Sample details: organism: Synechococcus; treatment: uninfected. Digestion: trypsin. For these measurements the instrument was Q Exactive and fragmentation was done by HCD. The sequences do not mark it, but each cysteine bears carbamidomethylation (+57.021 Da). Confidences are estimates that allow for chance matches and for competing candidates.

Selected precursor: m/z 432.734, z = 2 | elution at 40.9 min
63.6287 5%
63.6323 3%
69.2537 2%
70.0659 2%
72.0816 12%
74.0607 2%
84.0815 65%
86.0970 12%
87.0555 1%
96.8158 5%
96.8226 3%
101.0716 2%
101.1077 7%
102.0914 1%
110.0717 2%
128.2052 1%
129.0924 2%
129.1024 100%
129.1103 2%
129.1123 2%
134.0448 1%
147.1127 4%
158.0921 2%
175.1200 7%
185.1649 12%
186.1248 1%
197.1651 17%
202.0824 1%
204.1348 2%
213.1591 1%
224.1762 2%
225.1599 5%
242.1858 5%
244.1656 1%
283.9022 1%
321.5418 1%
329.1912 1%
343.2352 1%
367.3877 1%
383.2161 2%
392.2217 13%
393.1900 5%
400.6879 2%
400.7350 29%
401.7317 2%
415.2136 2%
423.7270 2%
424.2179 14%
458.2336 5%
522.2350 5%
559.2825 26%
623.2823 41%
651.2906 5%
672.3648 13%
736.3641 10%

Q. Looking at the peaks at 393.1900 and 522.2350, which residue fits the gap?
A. The distance between the peaks is 129.0450, which fits the residue mass of glutamate (E), 129.0426.

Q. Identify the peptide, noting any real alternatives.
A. KITEAM[Oxidation]R (very high, 99%)

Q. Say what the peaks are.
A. imm T at 74.0607; imm K-NH3 at 84.0815; imm L/I at 86.0970; a1 at 101.1077; imm R at 129.1123; y1-NH3 at 158.0921; y1 at 175.1200; b2-H2O at 224.1762; b2-NH3 at 225.1599; b2 at 242.1858; y3-CH4SO at 329.1912; b3 at 343.2352; y3 at 393.1900; precursor-CH4SO++ at 400.7350; precursor-H2O++ at 423.7270; precursor-NH3++ at 424.2179; y4-CH4SO at 458.2336; y4 at 522.2350; y5-CH4SO at 559.2825; y5 at 623.2823; y6-CH4SO at 672.3648; y6 at 736.3641

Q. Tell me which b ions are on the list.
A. b2 and b3.

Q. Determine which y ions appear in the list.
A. y1, y3, y4, y5 and y6.

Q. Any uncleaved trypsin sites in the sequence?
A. Yes, 1: after K1.

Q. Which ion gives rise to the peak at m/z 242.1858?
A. The ion at m/z 242.1858 is b2, corresponding to the first 2 residues (KI), charge 1+.